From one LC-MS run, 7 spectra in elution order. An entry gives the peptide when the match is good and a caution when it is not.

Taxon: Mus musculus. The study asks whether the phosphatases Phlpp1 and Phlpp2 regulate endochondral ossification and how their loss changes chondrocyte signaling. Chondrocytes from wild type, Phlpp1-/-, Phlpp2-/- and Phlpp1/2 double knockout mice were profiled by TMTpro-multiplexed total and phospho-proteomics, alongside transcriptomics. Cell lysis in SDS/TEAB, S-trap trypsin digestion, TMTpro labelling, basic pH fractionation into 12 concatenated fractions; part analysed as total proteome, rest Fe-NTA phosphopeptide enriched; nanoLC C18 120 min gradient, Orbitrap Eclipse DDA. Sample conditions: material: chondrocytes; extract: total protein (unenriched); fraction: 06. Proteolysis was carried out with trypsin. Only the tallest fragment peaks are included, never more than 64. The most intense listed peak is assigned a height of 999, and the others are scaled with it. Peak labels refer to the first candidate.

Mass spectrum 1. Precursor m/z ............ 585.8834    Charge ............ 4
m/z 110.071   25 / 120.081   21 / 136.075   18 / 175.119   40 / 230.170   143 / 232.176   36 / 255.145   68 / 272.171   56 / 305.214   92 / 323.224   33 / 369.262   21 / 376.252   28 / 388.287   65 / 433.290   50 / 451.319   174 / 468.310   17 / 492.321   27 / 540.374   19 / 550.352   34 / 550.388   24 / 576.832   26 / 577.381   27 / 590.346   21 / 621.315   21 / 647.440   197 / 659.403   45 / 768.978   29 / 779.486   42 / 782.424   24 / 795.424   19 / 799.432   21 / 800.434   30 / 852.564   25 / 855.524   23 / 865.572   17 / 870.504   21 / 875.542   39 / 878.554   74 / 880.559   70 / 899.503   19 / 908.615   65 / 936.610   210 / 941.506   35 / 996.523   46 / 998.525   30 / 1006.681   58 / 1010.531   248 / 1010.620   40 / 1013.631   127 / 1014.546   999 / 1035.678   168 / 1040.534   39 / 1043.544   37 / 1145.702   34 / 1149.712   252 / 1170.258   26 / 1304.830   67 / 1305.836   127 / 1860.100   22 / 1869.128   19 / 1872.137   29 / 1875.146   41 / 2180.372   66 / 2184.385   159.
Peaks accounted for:
- 451.319: y1
- 550.388: y2
- 647.440: y3
- 540.374: y4^2+
- 1305.836: y6
- 369.262: b1^2+
- 865.572: b2
- 433.290: b2^2+
- 936.610: b3
- 1035.678: b4
- 908.615: a3
- 659.403: int PEK[+304.2071]
- 855.524: int PEK[+304.2071]PV
- 305.214: tag ion
Best candidate: [+304.2071]-K[+304.2071]QAVPEK[+304.2071]PVK[+304.2071] (confidence 99%)
Protein's organism: Mus musculus

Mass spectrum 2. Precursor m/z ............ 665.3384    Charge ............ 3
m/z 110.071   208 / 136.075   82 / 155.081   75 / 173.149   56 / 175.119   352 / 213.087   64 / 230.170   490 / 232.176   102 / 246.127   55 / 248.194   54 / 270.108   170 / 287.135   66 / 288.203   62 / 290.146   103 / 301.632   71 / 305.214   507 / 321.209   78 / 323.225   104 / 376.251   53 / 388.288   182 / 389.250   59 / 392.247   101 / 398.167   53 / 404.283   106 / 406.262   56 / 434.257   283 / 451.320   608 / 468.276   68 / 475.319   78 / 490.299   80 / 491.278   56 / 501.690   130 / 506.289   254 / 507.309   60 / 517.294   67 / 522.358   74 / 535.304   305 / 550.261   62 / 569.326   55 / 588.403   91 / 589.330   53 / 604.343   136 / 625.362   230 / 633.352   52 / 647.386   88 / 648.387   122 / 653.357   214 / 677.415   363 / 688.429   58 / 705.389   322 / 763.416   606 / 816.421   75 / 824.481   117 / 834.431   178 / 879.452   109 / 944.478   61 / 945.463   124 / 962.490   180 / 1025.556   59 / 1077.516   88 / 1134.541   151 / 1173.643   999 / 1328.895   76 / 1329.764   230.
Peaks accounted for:
- 175.119: y1
- 288.203: y2
- 389.250: y3
- 490.299: y4
- 604.343: y5
- 705.389: y6
- 834.431: y7
- 962.490: y8
- 1077.516: y9
- 1134.541: y10
- 434.257: b1
- 535.304: b2
- 648.387: b3
- 763.416: b4
- 816.421: y7-H2O
- 944.478: y8-H2O
- 945.463: y8-NH3
- 517.294: b2-H2O
- 406.262: a1
- 507.309: a2
- 270.108: int DPG
- 398.167: int PGDQ
- 305.214: tag ion
Best candidate: [+304.2071]-ETLDPGDQETNTTIR (confidence 99%)
Protein's organism: Mus musculus

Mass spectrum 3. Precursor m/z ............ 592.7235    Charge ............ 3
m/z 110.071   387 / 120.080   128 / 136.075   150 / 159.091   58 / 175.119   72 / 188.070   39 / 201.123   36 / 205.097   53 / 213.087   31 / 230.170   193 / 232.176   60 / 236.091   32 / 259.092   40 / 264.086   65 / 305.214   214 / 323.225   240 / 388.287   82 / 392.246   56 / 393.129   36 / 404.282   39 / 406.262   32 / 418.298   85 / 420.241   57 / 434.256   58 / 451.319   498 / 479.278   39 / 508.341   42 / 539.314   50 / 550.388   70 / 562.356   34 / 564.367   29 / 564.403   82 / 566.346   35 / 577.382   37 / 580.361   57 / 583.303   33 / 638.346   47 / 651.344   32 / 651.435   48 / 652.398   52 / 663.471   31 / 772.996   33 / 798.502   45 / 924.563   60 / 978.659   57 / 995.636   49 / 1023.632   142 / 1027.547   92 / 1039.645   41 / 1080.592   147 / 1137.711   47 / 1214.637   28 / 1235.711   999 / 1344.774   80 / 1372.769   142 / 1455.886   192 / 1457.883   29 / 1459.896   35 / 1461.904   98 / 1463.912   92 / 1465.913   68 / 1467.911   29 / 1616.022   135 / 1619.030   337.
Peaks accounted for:
- 451.319: y1
- 564.403: y2
- 651.435: y3
- 798.502: y4
- 1039.645: y6
- 978.659: b3
- 120.080: imm(F)
- 305.214: tag ion
Best candidate: [+304.2071]-K[+304.2071]LQFSLK[+304.2071] (confidence 90%)
Protein's organism: Mus musculus

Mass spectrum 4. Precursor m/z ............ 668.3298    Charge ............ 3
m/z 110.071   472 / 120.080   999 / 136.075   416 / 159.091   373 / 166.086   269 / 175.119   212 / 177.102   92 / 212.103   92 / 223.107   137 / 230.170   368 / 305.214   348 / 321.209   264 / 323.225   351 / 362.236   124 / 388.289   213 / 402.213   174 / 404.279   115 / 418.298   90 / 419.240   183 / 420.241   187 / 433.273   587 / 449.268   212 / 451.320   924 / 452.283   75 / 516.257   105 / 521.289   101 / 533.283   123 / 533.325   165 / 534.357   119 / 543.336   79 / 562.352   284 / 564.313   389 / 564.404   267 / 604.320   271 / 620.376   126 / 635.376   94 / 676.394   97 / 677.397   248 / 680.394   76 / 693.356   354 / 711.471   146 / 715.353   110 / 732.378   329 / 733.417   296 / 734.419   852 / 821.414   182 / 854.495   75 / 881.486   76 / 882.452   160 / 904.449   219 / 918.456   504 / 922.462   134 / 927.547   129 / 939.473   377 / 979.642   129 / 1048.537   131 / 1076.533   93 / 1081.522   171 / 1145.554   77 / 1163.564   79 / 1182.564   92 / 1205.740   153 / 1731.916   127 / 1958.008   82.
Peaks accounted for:
- 175.119: y1
- 419.240: y3
- 533.283: y4
- 604.320: y5
- 732.378: y6
- 918.456: y7
- 1081.522: y8
- 1182.564: y9
- 433.273: b1
- 564.313: b2
- 693.356: b3
- 821.414: b4
- 922.462: b5
- 402.213: y3-NH3
- 516.257: y4-NH3
- 715.353: y6-NH3
- 904.449: b5-H2O
- 120.080: imm(F)
- 136.075: imm(Y)
- 159.091: imm(W)
- 305.214: tag ion
Best candidate: [+304.2071]-QMEQTYWQANPFR (confidence 99%)

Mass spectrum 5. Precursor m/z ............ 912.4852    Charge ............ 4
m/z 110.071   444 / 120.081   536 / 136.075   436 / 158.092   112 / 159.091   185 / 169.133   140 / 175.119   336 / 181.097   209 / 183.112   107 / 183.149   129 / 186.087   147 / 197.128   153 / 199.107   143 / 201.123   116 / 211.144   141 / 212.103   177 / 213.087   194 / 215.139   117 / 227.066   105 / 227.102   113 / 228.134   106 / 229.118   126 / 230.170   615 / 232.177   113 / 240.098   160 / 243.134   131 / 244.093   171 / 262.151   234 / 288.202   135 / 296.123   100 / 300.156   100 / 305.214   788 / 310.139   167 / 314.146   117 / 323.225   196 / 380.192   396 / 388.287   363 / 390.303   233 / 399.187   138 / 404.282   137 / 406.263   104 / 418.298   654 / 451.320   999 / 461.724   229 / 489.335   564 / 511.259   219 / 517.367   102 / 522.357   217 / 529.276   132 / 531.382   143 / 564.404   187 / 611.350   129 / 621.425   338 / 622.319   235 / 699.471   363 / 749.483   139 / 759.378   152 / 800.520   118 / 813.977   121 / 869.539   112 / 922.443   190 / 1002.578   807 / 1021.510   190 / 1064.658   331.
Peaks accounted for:
- 451.320: y1
- 522.357: y2
- 622.319: b3
- 759.378: b4
- 380.192: b4^2+
- 922.443: b5
- 461.724: b5^2+
- 1021.510: b6
- 511.259: b6^2+
- 212.103: int PGG
- 300.156: int DIA
- 110.071: imm(H)
- 136.075: imm(Y)
- 305.214: tag ion
Best candidate: [+304.2071]-MADHYVPVPGGPNNNNYANVELILDIAK[+304.2071] (confidence 60%)

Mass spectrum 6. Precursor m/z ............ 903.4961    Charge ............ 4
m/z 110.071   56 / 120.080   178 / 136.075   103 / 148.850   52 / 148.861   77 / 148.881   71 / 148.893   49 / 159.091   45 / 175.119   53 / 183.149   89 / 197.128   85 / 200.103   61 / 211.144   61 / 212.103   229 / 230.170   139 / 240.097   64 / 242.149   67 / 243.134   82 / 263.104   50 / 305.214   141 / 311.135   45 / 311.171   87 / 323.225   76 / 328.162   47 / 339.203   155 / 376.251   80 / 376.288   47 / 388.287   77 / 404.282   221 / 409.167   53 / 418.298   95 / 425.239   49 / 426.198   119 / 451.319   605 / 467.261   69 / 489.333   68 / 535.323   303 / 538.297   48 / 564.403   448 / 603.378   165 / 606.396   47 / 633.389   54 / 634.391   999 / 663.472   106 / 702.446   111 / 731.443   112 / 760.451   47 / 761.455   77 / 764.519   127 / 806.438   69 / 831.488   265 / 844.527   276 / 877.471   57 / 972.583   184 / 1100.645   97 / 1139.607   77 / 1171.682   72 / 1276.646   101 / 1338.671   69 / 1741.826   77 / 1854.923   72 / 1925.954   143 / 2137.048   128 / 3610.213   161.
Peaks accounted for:
- 451.319: y1
- 564.403: y2
- 663.472: y3
- 764.519: y4
- 404.282: b1
- 535.323: b2
- 634.391: b3
- 731.443: b4
- 844.527: b5
- 972.583: b6
- 1100.645: b7
- 1171.682: b8
- 376.288: a1
- 606.396: a3
- 183.149: int PL-CO
- 197.128: int VP
- 200.103: int QA
- 211.144: int PL
- 212.103: int PN
- 242.149: int LQ
- 263.104: int DF
- 311.171: int VPN
- 328.162: int QQA
- 339.203: int PLQ
- 426.198: int PNVD
- 467.261: int PLQQ
- 538.297: int PLQQA
- 120.080: imm(F)
- 305.214: tag ion
Best candidate: [+304.2071]-VMVPLQQAQVPNVDFEGLFGNMQTVIK[+304.2071] (confidence 90%)
Protein's organism: Mus musculus

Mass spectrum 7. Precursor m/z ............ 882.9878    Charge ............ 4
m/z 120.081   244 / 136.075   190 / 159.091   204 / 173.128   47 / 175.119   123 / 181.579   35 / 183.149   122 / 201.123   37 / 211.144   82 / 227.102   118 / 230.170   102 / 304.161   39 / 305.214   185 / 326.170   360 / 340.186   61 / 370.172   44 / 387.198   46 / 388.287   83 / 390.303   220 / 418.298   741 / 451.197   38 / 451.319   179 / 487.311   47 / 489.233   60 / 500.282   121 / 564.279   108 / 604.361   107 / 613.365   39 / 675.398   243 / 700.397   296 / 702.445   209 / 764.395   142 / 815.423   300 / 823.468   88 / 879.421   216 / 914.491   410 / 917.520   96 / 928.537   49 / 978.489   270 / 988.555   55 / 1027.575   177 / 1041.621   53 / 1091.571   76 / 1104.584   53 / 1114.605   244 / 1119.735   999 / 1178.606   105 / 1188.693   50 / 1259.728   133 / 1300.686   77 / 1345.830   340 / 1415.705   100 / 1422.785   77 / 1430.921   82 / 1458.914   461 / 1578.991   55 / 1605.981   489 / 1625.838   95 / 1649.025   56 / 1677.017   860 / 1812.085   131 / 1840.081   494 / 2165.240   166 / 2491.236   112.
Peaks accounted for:
- 175.119: y1
- 304.161: y2
- 451.197: y3
- 564.279: y4
- 764.395: y6
- 879.421: y7
- 978.489: y8
- 1091.571: y9
- 1178.606: y10
- 418.298: b1
- 1119.735: b5
- 1345.830: b7
- 1458.914: b8
- 1605.981: b9
- 1677.017: b10
- 1840.081: b11
- 2165.240: b14
- 387.198: y3-CH4SO
- 500.282: y4-CH4SO
- 613.365: y5-CH4SO
- 700.397: y6-CH4SO
- 815.423: y7-CH4SO
- 914.491: y8-CH4SO
- 1027.575: y9-CH4SO
- 1114.605: y10-CH4SO
- 1300.686: y11-CH4SO
- 1415.705: y12-CH4SO
- 390.303: a1
- 1430.921: a8
- 1649.025: a10
- 1812.085: a11
- 173.128: int SI-CO
- 183.149: int PL-CO
- 201.123: int SI
- 211.144: int PL
- 227.102: int PE
- 326.170: int PLD
- 340.186: int PEL
- 489.233: int YPLD
- 702.445: int PTAK[+304.2071]
- 928.537: int PTAK[+304.2071]PE
- 120.081: imm(F)
- 136.075: imm(Y)
- 159.091: imm(W)
- 305.214: tag ion
Best candidate: [+304.2071]-IPTAK[+304.2071]PELFAYPLDWSIVDSILM[+15.9949]ER (confidence 99%)
Protein's organism: Mus musculus